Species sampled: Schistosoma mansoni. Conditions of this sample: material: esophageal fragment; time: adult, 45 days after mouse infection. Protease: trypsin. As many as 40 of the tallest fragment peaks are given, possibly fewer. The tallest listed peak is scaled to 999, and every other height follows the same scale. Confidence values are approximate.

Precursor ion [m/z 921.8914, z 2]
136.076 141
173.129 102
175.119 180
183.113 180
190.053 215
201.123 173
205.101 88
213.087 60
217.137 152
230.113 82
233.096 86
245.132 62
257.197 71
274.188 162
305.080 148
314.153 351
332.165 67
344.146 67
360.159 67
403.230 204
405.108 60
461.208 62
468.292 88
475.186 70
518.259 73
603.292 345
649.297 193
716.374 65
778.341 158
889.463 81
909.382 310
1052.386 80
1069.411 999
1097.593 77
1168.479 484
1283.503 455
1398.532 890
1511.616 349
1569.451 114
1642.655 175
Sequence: VTMLDDVC(cam)MEMDEVR
Probability: 0.99
Modifications: carbamidomethylation on C8
Calculated mass: 1841.7668 Da
Error: +0.8 ppm
Cleavages seen: 13 of 14
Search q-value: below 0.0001
Measured neutral mass: 1841.768 Da
Stretches of unproven order: V1-T2
Annotation:
136.076 141 ?
173.129 102 a2+
175.119 180 y1+
183.113 180 b2-H2O+
190.053 215 ?
201.123 173 b2+
205.101 88 int TM-CO
213.087 60 ?
217.137 152 int ML-CO
230.113 82 ?
233.096 86 int TM
245.132 62 int ML
257.197 71 ?
274.188 162 y2+
305.080 148 ?
314.153 351 b3-H2O+
332.165 67 b3+
344.146 67 int LDD
360.159 67 int MLD
403.230 204 y3+
405.108 60 ?
461.208 62 int TMLD
468.292 88 ?
475.186 70 int MLDD
518.259 73 y4+
603.292 345 ?
649.297 193 y5+
716.374 65 ?
778.341 158 y6+
889.463 81 ?
909.382 310 y7+
1052.386 80 y8-NH3+
1069.411 999 y8+
1097.593 77 ?
1168.479 484 y9+
1283.503 455 y10+
1398.532 890 y11+
1511.616 349 y12+
1569.451 114 ?
1642.655 175 y13+